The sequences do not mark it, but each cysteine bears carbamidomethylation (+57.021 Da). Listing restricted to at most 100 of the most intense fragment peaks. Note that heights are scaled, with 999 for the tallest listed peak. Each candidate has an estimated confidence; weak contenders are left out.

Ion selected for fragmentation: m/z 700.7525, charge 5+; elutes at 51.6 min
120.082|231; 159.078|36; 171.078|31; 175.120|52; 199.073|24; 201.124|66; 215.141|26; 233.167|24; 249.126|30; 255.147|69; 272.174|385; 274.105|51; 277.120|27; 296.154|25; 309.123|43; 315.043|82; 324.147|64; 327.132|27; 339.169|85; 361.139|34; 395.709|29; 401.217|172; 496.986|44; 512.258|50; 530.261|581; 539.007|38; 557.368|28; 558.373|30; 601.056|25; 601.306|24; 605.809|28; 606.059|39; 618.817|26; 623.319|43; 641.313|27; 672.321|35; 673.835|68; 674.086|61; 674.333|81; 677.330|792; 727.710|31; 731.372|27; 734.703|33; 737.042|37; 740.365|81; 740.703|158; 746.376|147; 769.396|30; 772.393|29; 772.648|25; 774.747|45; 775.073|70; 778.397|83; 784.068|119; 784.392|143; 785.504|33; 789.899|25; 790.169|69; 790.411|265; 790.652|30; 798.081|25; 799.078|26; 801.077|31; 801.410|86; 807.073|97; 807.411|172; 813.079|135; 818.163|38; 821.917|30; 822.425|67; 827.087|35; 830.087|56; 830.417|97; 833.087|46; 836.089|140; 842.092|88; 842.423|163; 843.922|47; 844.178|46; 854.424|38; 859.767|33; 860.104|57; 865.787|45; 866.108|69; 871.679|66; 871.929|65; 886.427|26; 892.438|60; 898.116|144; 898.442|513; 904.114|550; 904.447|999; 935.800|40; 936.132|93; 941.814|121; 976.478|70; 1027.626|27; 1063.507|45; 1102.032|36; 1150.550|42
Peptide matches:
1. QSQADYETRARLERLSASSSISSADLFEEPR, 90%
Modified residues: none
Formula: C146H235N45O55
Monoisotopic mass: 3498.6975 Da
Share of listed intensity explained: 62%
Taxon: Homo sapiens
Ions assigned:
mz,ion
904.447,b25³⁺+i
677.330,y5
530.261,y4
904.114,b25³⁺
898.442,y17²⁺
272.174,y2
790.411,y6
120.082,F immonium
401.217,y3
842.423,b23³⁺+i
746.376,b20³⁺
813.079,b22³⁺
941.814,b26³⁺
784.068,b21³⁺
842.092,b23³⁺
339.169,y5²⁺
976.478,y8
255.147,y2-NH3
201.124,LS internal
175.120,y1
274.105,SAD internal
843.922,b14-H2O²⁺
1063.507,y9
623.319,y11-H2O²⁺
1150.550,y10
159.078,SA internal
361.139,SSAD internal
249.126,FE-CO internal
395.709,y6²⁺
277.120,FE internal
327.132,b3-NH3
199.073,b2-NH3

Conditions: Sample origin: Homo sapiens. Protease for the digest: trypsin. The technique used to fragment the peptides was HCD.